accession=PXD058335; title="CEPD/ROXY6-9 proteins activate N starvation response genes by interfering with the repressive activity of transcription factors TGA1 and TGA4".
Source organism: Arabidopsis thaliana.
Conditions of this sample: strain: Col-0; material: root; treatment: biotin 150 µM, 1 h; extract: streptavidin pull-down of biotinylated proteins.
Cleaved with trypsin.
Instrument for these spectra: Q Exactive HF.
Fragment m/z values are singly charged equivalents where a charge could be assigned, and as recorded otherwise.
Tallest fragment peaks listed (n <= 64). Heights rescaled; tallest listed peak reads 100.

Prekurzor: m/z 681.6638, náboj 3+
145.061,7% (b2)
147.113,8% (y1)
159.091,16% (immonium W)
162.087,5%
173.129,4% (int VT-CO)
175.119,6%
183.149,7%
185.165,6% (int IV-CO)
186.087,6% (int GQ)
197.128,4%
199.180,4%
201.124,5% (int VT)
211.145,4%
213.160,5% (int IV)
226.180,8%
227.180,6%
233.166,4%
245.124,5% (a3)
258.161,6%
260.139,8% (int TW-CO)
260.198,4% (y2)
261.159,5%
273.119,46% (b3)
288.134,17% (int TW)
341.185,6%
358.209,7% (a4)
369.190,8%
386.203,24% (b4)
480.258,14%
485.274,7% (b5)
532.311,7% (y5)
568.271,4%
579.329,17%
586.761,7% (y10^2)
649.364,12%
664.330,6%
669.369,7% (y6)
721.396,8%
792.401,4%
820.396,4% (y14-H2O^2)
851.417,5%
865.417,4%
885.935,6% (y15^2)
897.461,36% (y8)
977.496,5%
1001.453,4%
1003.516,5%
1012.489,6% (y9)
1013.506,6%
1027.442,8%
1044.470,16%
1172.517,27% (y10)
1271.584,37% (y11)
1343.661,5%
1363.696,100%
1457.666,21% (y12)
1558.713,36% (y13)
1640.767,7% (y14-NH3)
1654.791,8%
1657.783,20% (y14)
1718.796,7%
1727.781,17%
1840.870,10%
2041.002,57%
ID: SGQIVTWVC(cam)DPMHGNTIK (prob. 99%)
Modifications: carbamidomethylation on C9
Chemical formula: C88H139N25O27S2
Calculated mass: 2041.9714 Da
Intensity explained: 50%
Bonds covered: 13 of 17
Order not shown by the fragments: S1-G2, P11-M12, G14-T16